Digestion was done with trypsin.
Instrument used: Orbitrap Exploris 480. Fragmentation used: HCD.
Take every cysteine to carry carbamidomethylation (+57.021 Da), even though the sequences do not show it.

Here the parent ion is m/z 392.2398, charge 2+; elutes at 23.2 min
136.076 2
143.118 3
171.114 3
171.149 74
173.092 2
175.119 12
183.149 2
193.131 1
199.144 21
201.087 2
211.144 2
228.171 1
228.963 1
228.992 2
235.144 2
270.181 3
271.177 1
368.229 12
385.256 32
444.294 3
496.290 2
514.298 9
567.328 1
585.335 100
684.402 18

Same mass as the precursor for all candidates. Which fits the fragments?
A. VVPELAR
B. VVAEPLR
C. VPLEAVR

VVAEPLR, option B. Per candidate, the matched b and y ions number 4 for A, 7 for B and 2 for C.

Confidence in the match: very strong, 98%
Assigned peaks:
* 143.118 = internal-VA-CO
* 171.114 = internal-VA
* 171.149 = a2
* 173.092 = internal-AE-CO
* 175.119 = y1
* 183.149 = internal-PL-CO
* 199.144 = b2
* 201.087 = internal-AE
* 211.144 = internal-PL
* 270.181 = b3
* 271.177 = y2-NH3
* 368.229 = y3-NH3
* 385.256 = y3
* 496.290 = y4-H2O
* 514.298 = y4
* 567.328 = y5-H2O
* 585.335 = y5
* 684.402 = y6